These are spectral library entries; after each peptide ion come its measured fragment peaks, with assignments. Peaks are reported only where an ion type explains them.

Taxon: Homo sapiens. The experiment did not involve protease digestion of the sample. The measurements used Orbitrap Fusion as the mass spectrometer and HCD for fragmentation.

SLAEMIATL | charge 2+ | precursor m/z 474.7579
BEGIN PEAKS
86.096	100 imm(L/I)
102.055	2 imm(E)
104.053	13 imm(M)
132.102	66 y1
145.097	7 int. AT-CO
155.082	3 int. AT-H2O
157.134	5 int. LA-CO
173.092	23 int. AT
173.129	97 a2
185.129	8 int. LA
201.087	31 int. AE
201.124	49 b2
215.139	8 y2-H2O
217.137	8 int. MI-CO
233.096	4 int. EM-CO
233.150	58 y2
243.080	2 int. EM-H2O
245.132	4 int. MI
254.150	7 b3-H2O
261.091	8 int. EM
272.161	16 b3
286.177	20 y3-H2O
304.187	16 y3
314.172	4 int. LAE
316.169	3 int. MIA
332.128	18 int. AEM
356.163	2 int. EMI-H2O
373.209	4 a4
374.175	2 int. EMI
383.193	10 b4-H2O
399.261	5 y4-H2O
401.203	16 b4
417.218	4 int. MIAT
417.272	3 y4
445.212	8 int. LAEM
465.753	28 parent-H2O²⁺
504.249	3 a5
514.234	12 b5-H2O
530.300	3 y5-H2O
532.244	16 b5
548.312	4 y5
627.317	11 b6-H2O
645.328	21 b6
659.343	4 y6-H2O
688.368	4 a7
698.354	8 b7-H2O
716.364	19 b7
730.380	33 y7-H2O
748.390	5 y7
799.401	14 b8-H2O
817.411	17 b8
END PEAKS
Match confidence: 99%

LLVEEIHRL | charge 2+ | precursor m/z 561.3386
BEGIN PEAKS
84.044	9 imm(E-H2O)
86.096	100 imm(L/I)
102.055	7 imm(E)
110.071	20 imm(H)
112.087	4 imm(R-NH3)
132.102	14 y1
185.165	8 int. LV-CO
199.181	41 a2
201.123	24 int. VE-CO
213.160	5 int. LV
215.139	2 int. EI-CO
227.176	31 b2
229.118	11 int. VE
243.134	17 int. EI
259.092	3 int. EE
288.203	6 y2
326.244	4 b3
358.161	5 int. VEE
389.715	3 y6-H2O²⁺
408.237	7 y3-NH3
425.262	16 y3
448.254	12 y7²⁺
495.790	4 b8²⁺
504.796	10 y8²⁺
538.347	14 y4
667.390	24 y5
778.417	3 y6-H2O
796.431	49 y6
878.474	3 y7-NH3
895.500	58 y7
1008.586	8 y8
END PEAKS
Match confidence: 99%

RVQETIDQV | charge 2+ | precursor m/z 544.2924
BEGIN PEAKS
84.044	23 imm(E-H2O)
86.096	44 imm(L/I)
88.039	8 imm(D)
101.071	20 imm(Q)
102.055	4 imm(E)
112.087	4 imm(R-NH3)
118.086	18 y1
187.144	5 int. TI-CO
215.139	2 int. TI
228.135	18 y2-H2O
229.118	26 y2-NH3
239.151	5 b2-NH3
244.093	30 int. DQ
246.145	13 y2
256.177	7 b2
298.662	4 b5-H2O²⁺
307.667	3 b5²⁺
330.166	3 int. TID
343.162	2 y3-H2O
344.145	28 y3-NH3
355.203	3 b6-H2O²⁺
356.241	3 a3
357.177	4 int. VQE
361.172	18 y3
364.209	5 b6²⁺
384.236	17 b3
412.717	3 b7-H2O²⁺
421.723	17 b7²⁺
474.256	3 y4
476.747	4 b8-H2O²⁺
477.241	2 b8-NH3²⁺
485.283	11 a4
485.752	35 b8²⁺
496.253	5 b4-NH3
513.279	34 b4
535.287	23 parent-H2O²⁺
575.305	3 y5
586.332	16 a5
596.316	20 b5-H2O
614.326	60 b5
699.415	37 a6
704.347	3 y6
709.400	5 b6-H2O
727.410	100 b6
824.422	3 b7-H2O
825.411	4 b7-NH3
842.436	90 b7
970.496	37 b8
END PEAKS
Match confidence: 99%

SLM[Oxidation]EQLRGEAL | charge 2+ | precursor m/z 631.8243
BEGIN PEAKS
132.102	24 y1
173.128	100 a2
185.129	5 y2-H2O
187.071	5 int. GE
201.123	30 b2
203.139	42 y2
240.097	6 int. EQ-H2O
249.090	5 int. M[Oxidation]E-CO
258.108	8 int. EQ
259.075	5 int. M[Oxidation]E-H2O
277.085	12 int. M[Oxidation]E
284.160	10 b3-CH4SO
348.159	17 b3
389.203	9 y4
405.143	6 int. M[Oxidation]EQ
477.204	6 b4
522.760	8 y9-H2O²⁺
530.759	36 b9²⁺
545.304	40 y5
566.277	87 b10²⁺
599.825	23 parent-CH4SO²⁺
605.264	25 b5
622.818	32 parent-H2O²⁺
658.388	43 y6
718.344	15 b6
769.422	12 y7-NH3
786.446	38 y7
810.443	6 b7-CH4SO
874.444	22 b7
897.475	15 y8-H2O
915.489	94 y8
996.512	12 b9-CH4SO
998.525	47 y9-CH4SO
1060.509	54 b9
1062.523	44 y9
1131.545	18 b10
END PEAKS
Match confidence: 99%

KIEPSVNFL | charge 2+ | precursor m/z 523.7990
BEGIN PEAKS
84.044	14 imm(E-H2O)
84.081	21 imm(K-NH3)
86.096	55 imm(L/I)
87.055	5 imm(N)
102.055	13 imm(E)
120.081	100 imm(F)
132.102	17 y1
266.150	3 int. PSV-H2O
279.171	13 y2
284.161	3 int. PSV
353.219	3 b3-H2O
371.229	20 b3
393.214	4 y3
398.204	7 int. PSVN
458.251	14 b8²⁺
492.283	3 y4
514.792	5 parent-H2O²⁺
515.290	6 parent-NH3²⁺
537.304	3 b5-H2O
545.274	3 int. PSVNF
555.314	5 b5
654.382	12 b6
659.341	6 y6-NH3
676.367	16 y6
751.399	5 b7-NH3
768.425	37 b7
915.494	18 b8
END PEAKS
Match confidence: 99%

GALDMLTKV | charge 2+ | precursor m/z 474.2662
BEGIN PEAKS
84.081	35 imm(K-NH3)
86.096	100 imm(L/I)
101.071	29 a2
104.053	9 imm(M)
118.086	20 y1
129.066	21 b2
157.134	6 int. AL-CO
185.128	4 int. AL
187.144	2 int. LT-CO
197.129	8 int. LT-H2O
201.123	7 int. LD-CO
212.139	5 int. TK-H2O
215.139	4 int. LT
217.136	5 int. ML-CO
219.080	9 int. DM-CO
229.119	12 int. LD
229.155	4 y2-NH3
230.150	21 int. TK
242.150	12 b3
245.130	4 int. ML
246.181	25 y2
247.075	12 int. DM
300.156	2 int. ALD
325.224	2 int. LTK-H2O
343.234	5 int. LTK
346.180	3 int. MLT
347.229	16 y3
357.177	9 b4
360.159	9 int. LDM
406.721	3 b8-H2O²⁺
410.236	19 y7²⁺
415.726	22 b8²⁺
460.313	12 y4
461.207	6 int. DMLT
465.260	5 parent-H2O²⁺
488.217	7 b5
591.354	18 y5
601.302	9 b6
684.338	4 b7-H2O
688.370	3 y6-H2O
702.350	15 b7
706.381	47 y6
819.464	23 y7
830.444	20 b8
END PEAKS
Match confidence: 99%